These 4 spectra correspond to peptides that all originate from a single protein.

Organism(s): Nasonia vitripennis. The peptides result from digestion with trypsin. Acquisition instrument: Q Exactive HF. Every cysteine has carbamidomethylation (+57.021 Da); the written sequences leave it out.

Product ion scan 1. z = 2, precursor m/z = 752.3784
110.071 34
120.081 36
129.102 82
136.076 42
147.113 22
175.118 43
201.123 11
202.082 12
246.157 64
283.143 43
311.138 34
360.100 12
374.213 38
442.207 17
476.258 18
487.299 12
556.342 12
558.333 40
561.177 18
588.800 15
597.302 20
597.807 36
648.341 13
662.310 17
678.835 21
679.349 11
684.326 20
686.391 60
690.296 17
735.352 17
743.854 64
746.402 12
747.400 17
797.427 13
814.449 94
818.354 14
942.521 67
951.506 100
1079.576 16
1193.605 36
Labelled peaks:
* 110.07 = imm H
* 120.08 = imm F
* 136.08 = imm Y
* 175.12 = y1
* 246.16 = y2
* 283.14 = a2
* 311.14 = b2
* 374.21 = y3
* 476.26 = y8++
* 487.30 = y4
* 558.33 = y5
* 588.80 = y10-NH3++
* 597.30 = y10++
* 678.84 = y11++
* 686.39 = y6
* 690.30 = b5
* 743.85 = precursor-NH3++
* 797.43 = y7-NH3
* 814.45 = y7
* 818.35 = b6
* 951.51 = y8
* 1079.58 = y9
* 1193.61 = y10
Top candidate: FYNQHQQALQAR
Est. probability: 99%

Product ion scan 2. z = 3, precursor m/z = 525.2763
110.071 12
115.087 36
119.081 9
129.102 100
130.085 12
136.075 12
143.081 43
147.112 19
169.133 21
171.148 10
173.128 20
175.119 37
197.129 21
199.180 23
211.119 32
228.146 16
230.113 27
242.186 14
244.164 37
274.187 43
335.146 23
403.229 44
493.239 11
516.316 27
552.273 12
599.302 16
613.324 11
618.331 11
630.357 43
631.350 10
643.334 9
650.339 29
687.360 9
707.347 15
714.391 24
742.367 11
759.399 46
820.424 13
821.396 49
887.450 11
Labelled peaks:
* 175.12 = y1
* 242.19 = b2
* 274.19 = y2
* 403.23 = y3
* 516.32 = y4
* 613.32 = y5-NH3
* 630.36 = y5
* 687.36 = b6
* 742.37 = y6-NH3
* 759.40 = y6
* 887.45 = y7
Top candidate: LKESQTQENIEVR
Est. probability: 99%

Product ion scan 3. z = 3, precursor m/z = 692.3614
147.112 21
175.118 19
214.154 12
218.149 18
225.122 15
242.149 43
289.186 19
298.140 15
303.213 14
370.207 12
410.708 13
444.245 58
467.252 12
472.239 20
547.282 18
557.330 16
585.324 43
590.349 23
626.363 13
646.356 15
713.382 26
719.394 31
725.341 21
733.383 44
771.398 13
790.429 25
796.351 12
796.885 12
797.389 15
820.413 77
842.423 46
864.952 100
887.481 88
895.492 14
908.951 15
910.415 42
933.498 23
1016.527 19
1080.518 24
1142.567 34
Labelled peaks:
* 175.12 = y1
* 214.15 = a2
* 225.12 = b2-NH3
* 242.15 = b2
* 303.21 = y2
* 370.21 = b3
* 410.71 = y7++
* 467.25 = y8++
* 472.24 = internal VDEK
* 547.28 = y4
* 646.36 = y5
* 733.38 = y6
* 796.89 = y14++
* 797.39 = y14++ isotope
* 820.41 = y7
* 908.95 = y16-NH3++
* 933.50 = y8
* 1142.57 = b10
Top candidate: LQQLKDETGELSSVDEKR
Est. probability: 99%

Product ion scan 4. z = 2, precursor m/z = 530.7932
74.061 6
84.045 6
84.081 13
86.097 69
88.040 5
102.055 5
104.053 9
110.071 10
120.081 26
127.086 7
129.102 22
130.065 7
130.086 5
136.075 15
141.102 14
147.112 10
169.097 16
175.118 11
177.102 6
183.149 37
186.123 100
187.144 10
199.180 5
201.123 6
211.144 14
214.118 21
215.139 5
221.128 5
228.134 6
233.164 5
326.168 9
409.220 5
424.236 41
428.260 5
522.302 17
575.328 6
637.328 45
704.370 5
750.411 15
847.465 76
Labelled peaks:
* 86.10 = imm L/I
* 88.04 = imm D
* 120.08 = imm F
* 175.12 = y1
* 183.15 = internal PI-CO
* 186.12 = a2
* 211.14 = internal PI
* 214.12 = b2
* 326.17 = internal PID
* 409.22 = y3
* 424.24 = y7++
* 522.30 = y4
* 637.33 = y5
* 750.41 = y6
* 847.47 = y7
Top candidate: NVPIDIFSR
Est. probability: 99%

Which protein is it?
DNA helicase (A0A7M7GE33).

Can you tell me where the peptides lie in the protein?
LKESQTQENIEVR (305-317), LQQLKDETGELSSVDEKR (562-579), NVPIDIFSR (952-960), FYNQHQQALQAR (997-1008).

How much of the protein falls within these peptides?
Coverage by residue: 52 of 1127 (5%).